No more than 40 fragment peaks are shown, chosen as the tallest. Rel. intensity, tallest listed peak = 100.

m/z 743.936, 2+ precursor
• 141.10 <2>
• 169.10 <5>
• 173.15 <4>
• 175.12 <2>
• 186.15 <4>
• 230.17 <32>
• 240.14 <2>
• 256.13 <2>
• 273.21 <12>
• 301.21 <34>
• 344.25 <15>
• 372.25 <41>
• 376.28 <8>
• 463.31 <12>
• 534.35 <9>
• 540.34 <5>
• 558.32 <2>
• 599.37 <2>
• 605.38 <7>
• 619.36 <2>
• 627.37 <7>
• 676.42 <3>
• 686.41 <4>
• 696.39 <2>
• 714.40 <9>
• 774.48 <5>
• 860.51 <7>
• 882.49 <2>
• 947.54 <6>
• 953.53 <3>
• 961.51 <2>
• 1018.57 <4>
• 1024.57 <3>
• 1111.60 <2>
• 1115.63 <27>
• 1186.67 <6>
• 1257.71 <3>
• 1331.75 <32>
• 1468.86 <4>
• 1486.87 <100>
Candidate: (tmt)-AAPASSPAAASK(tmt)
Match confidence: 99%
Mods: a TMT 6/10/11-plex tag on the N-terminus and a TMT 6/10/11-plex tag on K12
Theoretical neutral mass: 1485.8557 Da
Intensity explained: 86%
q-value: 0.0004
Measured neutral mass: 1485.857 Da
Residues the ladder does not order: none
Explained peaks: 141.10 = internal AP-CO, 169.10 = internal AP, 230.17 = whole tag, 240.14 = internal APA, 256.13 = internal PAS, 273.21 = a1, 301.21 = b1, 344.25 = a2, 372.25 = b2, 376.28 = y1, 463.31 = y2, 534.35 = y3, 540.34 = b4, 558.32 = y10^2+, 599.37 = a5, 605.38 = y4, 627.37 = b5, 676.42 = y5, 686.41 = a6, 696.39 = b6-H2O, 714.40 = b6, 860.51 = y7, 882.49 = b8, 947.54 = y8, 953.53 = b9, 1018.57 = y9, 1024.57 = b10, 1111.60 = b11, 1115.63 = y10, 1186.67 = y11, 1486.87 = prec

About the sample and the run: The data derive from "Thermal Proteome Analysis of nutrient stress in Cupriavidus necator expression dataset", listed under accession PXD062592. The sample is from Cupriavidus necator H16. Experimental condition: strain: H16; material: cells. Proteolysis was carried out with trypsin. Instrument: Q Exactive. Peaks come from MaxQuant's processed lists, in which most multiply charged fragments are given as 1+.